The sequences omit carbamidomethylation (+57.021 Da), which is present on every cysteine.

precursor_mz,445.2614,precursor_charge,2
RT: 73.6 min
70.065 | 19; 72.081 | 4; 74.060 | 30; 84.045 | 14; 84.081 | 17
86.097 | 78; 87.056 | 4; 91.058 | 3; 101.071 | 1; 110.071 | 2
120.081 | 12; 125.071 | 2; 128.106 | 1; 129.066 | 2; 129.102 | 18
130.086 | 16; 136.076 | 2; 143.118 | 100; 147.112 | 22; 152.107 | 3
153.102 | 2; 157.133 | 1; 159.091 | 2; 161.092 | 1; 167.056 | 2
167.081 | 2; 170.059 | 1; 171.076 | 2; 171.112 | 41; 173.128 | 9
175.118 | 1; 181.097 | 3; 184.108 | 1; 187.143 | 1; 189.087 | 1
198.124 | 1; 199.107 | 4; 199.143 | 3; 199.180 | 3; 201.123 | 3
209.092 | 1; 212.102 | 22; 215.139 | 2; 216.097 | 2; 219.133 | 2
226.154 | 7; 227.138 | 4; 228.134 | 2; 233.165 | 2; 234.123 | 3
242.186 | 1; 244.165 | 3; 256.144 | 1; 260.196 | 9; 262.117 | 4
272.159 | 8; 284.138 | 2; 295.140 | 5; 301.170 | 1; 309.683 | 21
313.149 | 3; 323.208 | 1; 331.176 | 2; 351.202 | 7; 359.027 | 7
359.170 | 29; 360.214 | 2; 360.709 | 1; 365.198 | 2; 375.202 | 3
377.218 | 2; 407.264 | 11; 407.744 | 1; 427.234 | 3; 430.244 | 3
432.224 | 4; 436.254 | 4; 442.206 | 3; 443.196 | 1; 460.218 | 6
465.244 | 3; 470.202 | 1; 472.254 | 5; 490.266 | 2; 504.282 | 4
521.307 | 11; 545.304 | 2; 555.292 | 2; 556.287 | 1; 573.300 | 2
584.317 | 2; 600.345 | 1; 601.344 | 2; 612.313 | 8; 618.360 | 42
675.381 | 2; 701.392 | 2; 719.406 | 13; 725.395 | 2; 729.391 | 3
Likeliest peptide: GLTPNFLK
Confidence: 99%
Also possible: none in contention
PTMs: none
Molecular formula: C42H68N10O11
Calculated monoisotopic mass: 888.5069 Da
Bonds covered: 6 of 7
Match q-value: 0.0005
Neutral mass: 888.508 Da
Fragment assignments:
y1	147.11
y2	260.20
y3	407.26
y4	521.31
y5	618.36
y5^2	309.68
y6	719.41
b2	171.11
b3	272.16
y1-H2O	129.10
y1-NH3	130.09
y2-H2O	242.19
y4-NH3	504.28
y5-NH3^2	301.17
y6-H2O	701.39
y7-H2O^2	407.74
b2-H2O	153.10
b4-H2O	351.20
b5-H2O	465.24
b6-H2O	612.31
b7-H2O	725.40
a2	143.12
a3	244.17
parent-H2O^2	436.25
TP-H2O internal	181.10
PN-CO internal	184.11
LT-CO internal	187.14
TP internal	199.11
PN internal	212.10
LT internal	215.14
NF-CO internal	234.12
NF internal	262.12
TPN-H2O internal	295.14
TPN internal	313.15
PNF internal	359.17
NFL internal	375.20
TPNF internal	460.22
PNFL internal	472.25
imm(P)	70.07
imm(T)	74.06
imm(K-NH3)	84.08
imm(L/I)	86.10
imm(N)	87.06
imm(F)	120.08

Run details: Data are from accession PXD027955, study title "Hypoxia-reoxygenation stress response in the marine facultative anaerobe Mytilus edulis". The analysed material came from Mytilus edulis. The sample: material: digestive gland mitochondria; extract: phosphoprotein enrichment; treatment: hypoxia-reoxygenation (10 min anoxia, 15 min reoxygenation). Peptides were produced with trypsin as the protease. MS/MS acquired on Q Exactive.